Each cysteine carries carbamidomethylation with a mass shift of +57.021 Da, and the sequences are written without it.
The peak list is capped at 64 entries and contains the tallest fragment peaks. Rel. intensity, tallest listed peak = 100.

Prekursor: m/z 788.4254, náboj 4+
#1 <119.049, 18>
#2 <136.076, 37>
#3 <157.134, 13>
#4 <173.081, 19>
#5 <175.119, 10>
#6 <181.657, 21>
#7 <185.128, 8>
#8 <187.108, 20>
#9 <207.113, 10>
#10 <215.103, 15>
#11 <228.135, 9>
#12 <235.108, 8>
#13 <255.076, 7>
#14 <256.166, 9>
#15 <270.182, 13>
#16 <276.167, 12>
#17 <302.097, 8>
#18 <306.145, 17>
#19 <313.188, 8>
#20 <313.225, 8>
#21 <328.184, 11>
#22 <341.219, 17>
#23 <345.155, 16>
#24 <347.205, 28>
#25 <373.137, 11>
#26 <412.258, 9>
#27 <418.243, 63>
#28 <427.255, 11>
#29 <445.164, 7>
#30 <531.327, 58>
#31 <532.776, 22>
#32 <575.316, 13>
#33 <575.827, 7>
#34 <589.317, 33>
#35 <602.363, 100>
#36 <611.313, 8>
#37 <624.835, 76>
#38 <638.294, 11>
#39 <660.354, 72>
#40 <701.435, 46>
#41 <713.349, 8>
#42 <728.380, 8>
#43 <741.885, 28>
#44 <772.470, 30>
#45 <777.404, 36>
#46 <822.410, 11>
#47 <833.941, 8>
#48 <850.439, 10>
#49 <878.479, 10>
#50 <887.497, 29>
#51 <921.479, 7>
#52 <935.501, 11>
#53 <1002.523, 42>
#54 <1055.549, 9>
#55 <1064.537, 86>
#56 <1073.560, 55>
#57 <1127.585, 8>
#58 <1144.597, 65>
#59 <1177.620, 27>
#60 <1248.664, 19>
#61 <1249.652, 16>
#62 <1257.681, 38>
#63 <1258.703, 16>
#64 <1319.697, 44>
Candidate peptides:
  DVIVAGHSVGEIAAYAIAGVIAADDAVALAATR, 0.99
Precursor error: +0.1 ppm
Matched intensity: 85%
Protein match: Malonyl CoA-acyl carrier protein transacylase (fabD, P9WNG5)
Order not shown by the fragments: D1-V2, A5-V9, A18-V20
Fragment assignments: 175.119 [y1] | 276.167 [y2] | 347.205 [y3] | 418.243 [y4] | 531.327 [y5] | 602.363 [y6] | 701.435 [y7] | 772.470 [y8] | 887.497 [y9] | 1002.523 [y10] | 1073.560 [y11] | 1144.597 [y12] | 1257.681 [y13] | 215.103 [b2] | 328.184 [b3] | 427.255 [b4] | 878.479 [b9] | 935.501 [b10] | 1064.537 [b11] | 532.776 [b11^2] | 1177.620 [b12] | 589.317 [b12^2] | 1248.664 [b13] | 624.835 [b13^2] | 1319.697 [b14] | 660.354 [b14^2] | 741.885 [b15^2] | 777.404 [b16^2] | 833.941 [b17^2] | 1055.549 [y11-18] | 187.108 [a2] | 157.134 [int(IA-28)] | 185.128 [int(IA)] | 207.113 [int(AY-28)] | 228.135 [int(VAG)] | 235.108 [int(AY)] | 256.166 [int(IAA)] | 270.182 [int(GVI)] | 302.097 [int(ADD)] | 306.145 [int(AAY)] | 313.188 [int(AIAG)] | 341.219 [int(IVAG)] | 373.137 [int(AADD)] | 136.076 [Imm-Y]

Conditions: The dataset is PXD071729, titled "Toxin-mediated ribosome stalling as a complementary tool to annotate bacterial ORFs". Organism(s): Mycobacterium tuberculosis H37Rv. Enzymatic digestion was performed using trypsin. The data come from Orbitrap Eclipse.